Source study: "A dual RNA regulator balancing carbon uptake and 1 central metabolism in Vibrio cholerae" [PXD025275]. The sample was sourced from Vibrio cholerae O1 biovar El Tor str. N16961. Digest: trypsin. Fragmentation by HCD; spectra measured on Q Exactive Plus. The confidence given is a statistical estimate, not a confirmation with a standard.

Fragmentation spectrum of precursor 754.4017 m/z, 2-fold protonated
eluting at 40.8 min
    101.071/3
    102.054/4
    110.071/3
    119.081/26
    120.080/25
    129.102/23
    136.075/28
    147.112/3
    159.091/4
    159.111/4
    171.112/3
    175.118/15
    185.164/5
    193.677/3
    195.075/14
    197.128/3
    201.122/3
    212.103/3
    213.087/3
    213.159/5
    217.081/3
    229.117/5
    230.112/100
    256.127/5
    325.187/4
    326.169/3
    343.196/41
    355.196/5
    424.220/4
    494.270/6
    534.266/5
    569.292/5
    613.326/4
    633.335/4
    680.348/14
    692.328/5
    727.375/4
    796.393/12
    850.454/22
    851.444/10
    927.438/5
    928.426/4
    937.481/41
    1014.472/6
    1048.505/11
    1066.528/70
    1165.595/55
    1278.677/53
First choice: TQLVESGLWTAFR
Reliability: 0.99
Formula: C69H106N18O20; Monoisotopic mass: 1506.7831 Da; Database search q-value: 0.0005; Protein match: Na(+)-translocating NADH-quinone reductase subunit A (nqrA, Q9KPS1); Location: 120-132; Taxon: Vibrio cholerae; Measured neutral mass: 1506.789 Da; Stretches of unproven order: T1-Q2, G7-L8, T10-F12
Identified fragments: 101.071 imm Q; 102.054 imm E; 120.080 imm F; 159.091 imm W; 171.112 int GL; 175.118 y1; 185.164 int LV-CO; 201.122 int VE-CO; 212.103 b2-H2O; 213.087 b2-NH3; 213.159 int LV; 217.081 int ES; 229.117 int VE; 230.112 b2; 325.187 b3-H2O; 326.169 b3-NH3; 343.196 b3; 494.270 y4; 680.348 y5; 850.454 y7; 937.481 y8; 1066.528 y9; 1165.595 y10; 1278.677 y11